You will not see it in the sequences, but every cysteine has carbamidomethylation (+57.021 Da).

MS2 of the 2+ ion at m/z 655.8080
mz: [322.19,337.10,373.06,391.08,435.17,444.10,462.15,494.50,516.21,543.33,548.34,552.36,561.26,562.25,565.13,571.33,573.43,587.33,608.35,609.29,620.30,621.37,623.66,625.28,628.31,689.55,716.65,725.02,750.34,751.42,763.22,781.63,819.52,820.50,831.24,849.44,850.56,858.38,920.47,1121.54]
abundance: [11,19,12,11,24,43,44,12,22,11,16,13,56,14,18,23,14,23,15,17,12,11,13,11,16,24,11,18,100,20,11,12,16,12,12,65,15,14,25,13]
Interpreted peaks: 322.19 [y_2+ +M(ox)R], 435.17 [y_3+ +L], 548.34 [y_4+ +L], 750.34 [y_6+ +DS], 849.44 [y_7+ +V], 920.47 [y_8+ +A], 1121.54 [y_10+ +NS], 391.08 [b_3+ +(ac)-M(ox)NS], 462.15 [b_4+ +A], 561.26 [b_5+ +V], 763.22 [b_7+ +DS], 373.06 [b_3-H2O+], 444.10 [b_4-H2O+], 858.38 [b_8-H2O+], 562.25 [b_5+ isotope], 751.42 [y_6+ isotope], 850.56 [y_7+ isotope]
Peptide: (ac)-M(ox)NSAVDSLLM(ox)R
Confidence: 0.99
PTMs: acetylation on the N-terminus, oxidation on M1 and oxidation on M10; Monoisotopic mass: 1309.6006 Da; Mass error: +0.6 ppm; Bonds covered: 7 of 10; Protein match: ATP-dependent RNA helicase (TCDM_04530, V5BGH6); Residues: 1-11; Protein's organism: Trypanosoma cruzi; Neutral mass: 1309.601 Da; Order taken from the database: N2-S3, D6-S7, M10-R11

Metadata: Species sampled: Trypanosoma cruzi Dm28c. Experimental condition: strain: Dm28c; genotype: wild type. Protease for the digest: trypsin. Analysis was carried out on LTQ Orbitrap XL ETD. Fragments were measured at unit resolution, so match them within 0.5 m/z.